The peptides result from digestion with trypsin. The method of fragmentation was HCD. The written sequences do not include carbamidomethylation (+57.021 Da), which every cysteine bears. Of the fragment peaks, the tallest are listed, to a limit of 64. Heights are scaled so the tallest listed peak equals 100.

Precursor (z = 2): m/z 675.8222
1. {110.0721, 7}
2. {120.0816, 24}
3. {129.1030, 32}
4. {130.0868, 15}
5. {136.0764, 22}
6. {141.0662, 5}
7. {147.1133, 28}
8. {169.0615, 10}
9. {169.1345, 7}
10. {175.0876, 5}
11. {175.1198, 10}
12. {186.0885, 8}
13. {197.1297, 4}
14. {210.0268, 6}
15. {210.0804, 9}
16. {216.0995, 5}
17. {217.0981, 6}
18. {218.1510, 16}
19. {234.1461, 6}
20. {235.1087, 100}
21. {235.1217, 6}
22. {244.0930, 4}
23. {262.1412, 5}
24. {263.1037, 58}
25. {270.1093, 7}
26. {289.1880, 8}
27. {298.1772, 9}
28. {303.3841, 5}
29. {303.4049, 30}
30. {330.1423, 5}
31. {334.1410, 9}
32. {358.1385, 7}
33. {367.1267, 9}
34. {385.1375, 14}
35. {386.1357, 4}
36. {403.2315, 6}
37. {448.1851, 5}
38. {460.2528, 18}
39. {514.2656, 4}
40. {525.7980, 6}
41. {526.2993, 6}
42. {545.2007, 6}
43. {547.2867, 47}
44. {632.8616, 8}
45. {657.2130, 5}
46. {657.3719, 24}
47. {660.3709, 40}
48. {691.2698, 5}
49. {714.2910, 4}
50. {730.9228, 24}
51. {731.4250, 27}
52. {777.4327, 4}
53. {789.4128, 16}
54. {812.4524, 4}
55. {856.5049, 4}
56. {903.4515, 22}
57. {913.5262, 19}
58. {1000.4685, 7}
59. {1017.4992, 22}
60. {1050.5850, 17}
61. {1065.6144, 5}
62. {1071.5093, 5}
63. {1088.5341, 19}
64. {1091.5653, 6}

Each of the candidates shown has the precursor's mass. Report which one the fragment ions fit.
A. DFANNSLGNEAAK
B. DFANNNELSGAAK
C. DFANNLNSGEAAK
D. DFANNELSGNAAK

DFANNELSGNAAK, labeled D.

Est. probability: 99%
Ions assigned:
- F immonium, 120.0816
- y(1)-H2O, 129.1030
- y(1)-NH3, 130.0868
- y(1), 147.1133
- AN internal, 186.0885
- NE-CO internal, 216.0995
- y(2), 218.1510
- a(2), 235.1087
- NE internal, 244.0930
- b(2), 263.1037
- y(3), 289.1880
- SGNA internal, 330.1423
- b(3), 334.1410
- NNE internal, 358.1385
- y(4), 403.2315
- b(4), 448.1851
- y(5), 460.2528
- b(5)-NH3, 545.2007
- y(6), 547.2867
- y(7), 660.3709
- b(6), 691.2698
- y(8), 789.4128
- y(9), 903.4515
- y(10)-NH3, 1000.4685
- y(10), 1017.4992
- y(11)-NH3, 1071.5093
- y(11), 1088.5341